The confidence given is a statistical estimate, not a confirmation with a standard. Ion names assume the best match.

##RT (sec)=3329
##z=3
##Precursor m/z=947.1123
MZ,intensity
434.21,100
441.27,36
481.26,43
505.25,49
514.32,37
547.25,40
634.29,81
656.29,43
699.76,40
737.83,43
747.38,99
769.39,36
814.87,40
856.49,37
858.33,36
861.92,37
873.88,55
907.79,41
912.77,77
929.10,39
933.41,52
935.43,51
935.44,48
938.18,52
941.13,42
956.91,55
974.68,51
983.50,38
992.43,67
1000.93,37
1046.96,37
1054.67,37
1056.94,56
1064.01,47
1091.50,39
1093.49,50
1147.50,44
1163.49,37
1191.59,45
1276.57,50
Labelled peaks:
y(3) +C[+57.0215]VR	434.21
y(4) +A	505.25
y(5) +E	634.29
y(6) +L	747.38
y(9) +M[+15.9949]AQ	1093.49
y(9)^2	547.25
y(16)^2	992.43
y(19)^2 +DVK	1163.49
y(21)^2 +LL	1276.57
b(5)	514.32
b(15)^2	873.88
b(18)^2 +M[+15.9949]AQ	1046.96
Possible identities:
- SSILLDVKPW[+31.9898]DDETDM[+15.9949]AQLEAC[+57.0215]VR (confidence 0.35)
Observed mass: 2838.315 Da

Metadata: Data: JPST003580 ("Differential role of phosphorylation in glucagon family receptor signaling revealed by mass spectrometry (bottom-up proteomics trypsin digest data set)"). Sample origin: Homo sapiens. Experimental condition: strain: FreeStyle 293-F; material: cells; treatment: vehicle (DMSO); time: 10 min. The digesting enzyme was trypsin.